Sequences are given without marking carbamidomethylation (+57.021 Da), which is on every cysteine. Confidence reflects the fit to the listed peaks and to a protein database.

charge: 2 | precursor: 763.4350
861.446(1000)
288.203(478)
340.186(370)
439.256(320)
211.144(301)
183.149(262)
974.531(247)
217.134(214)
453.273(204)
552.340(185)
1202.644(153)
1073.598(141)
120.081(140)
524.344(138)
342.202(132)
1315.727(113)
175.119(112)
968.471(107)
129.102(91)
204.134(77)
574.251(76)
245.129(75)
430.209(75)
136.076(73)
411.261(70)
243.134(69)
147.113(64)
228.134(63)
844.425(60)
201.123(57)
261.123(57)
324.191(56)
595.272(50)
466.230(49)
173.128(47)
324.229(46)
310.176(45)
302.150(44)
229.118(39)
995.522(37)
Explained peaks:
m/z 175.119: y1 +R
m/z 288.203: y2 +I
m/z 861.446: y7
m/z 974.531: y8 +L
m/z 1073.598: y9 +V
m/z 1202.644: y10 +E
m/z 1315.727: y11 +L
m/z 211.144: b2 +IP
m/z 324.229: b3 +L
m/z 453.273: b4 +E
m/z 552.340: b5 +V
m/z 844.425: y7-17
m/z 183.149: a2
m/z 524.344: a5
m/z 201.123: int. EV-28
m/z 229.118: int. EV
m/z 243.134: int. LE
m/z 261.123: int. PY
m/z 324.191: int. LEV-18
m/z 340.186: int. PLE
m/z 342.202: int. LEV
m/z 439.256: int. PLEV
m/z 574.251: int. PPYTD
m/z 136.076: immonium Y
Shortlist: {"IPLEVLPPYTDIR": "99%"}
Bond coverage: 7 of 12 | Protein match: CWF19-like protein 1 (LOC118266461, A0A2H1WV96) | Residues: 435-447 | Residues the ladder does not order: I1-P2, P7-D11

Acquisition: Organisms in this study: Spodoptera frugiperda and Trichoplusia ni. Recorded for this sample: strain: Sf21; material: cells; extract: tryptic peptides, high pH reversed-phase prefractionated; method: MaxQuant Andromeda peak list, HCD FTMS. The digestion used trypsin. These are deconvoluted peaks, so an ion of higher charge, the precursor included, can appear at its 1+ m/z.